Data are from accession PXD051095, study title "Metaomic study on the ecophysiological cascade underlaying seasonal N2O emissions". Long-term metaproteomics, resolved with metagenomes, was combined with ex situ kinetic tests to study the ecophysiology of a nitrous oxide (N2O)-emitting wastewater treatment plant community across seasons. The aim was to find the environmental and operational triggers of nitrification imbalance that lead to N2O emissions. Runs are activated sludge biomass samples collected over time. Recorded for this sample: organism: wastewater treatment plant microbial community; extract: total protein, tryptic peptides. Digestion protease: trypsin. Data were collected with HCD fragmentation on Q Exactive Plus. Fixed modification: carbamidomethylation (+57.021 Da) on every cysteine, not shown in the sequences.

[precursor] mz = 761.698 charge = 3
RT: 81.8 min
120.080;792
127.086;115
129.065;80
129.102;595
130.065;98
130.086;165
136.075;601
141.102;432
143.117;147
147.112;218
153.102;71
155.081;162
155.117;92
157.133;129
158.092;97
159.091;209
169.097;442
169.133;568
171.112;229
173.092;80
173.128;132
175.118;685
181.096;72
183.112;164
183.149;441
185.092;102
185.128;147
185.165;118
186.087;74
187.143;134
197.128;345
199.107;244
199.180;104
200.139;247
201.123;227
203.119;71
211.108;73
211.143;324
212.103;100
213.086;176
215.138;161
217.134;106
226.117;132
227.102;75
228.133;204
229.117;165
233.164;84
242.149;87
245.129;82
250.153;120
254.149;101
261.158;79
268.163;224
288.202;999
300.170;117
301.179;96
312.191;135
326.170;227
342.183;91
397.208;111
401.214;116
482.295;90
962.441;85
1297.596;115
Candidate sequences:
1) APVEFPIMTPTHGNDCIDIR | 0.80
Neutral mass: 2282.072 Da
Fragment assignments: 120.080 [imm. F] | 141.102 [a2] | 158.092 [y1-NH3] | 169.097 [b2] | 175.118 [y1] | 250.153 [b3-H2O] | 268.163 [b3] | 288.202 [y2] | 326.170 [PVE internal] | 342.183 [PIM internal] | 397.208 [b4] | 962.441 [y8] | 1297.596 [y11]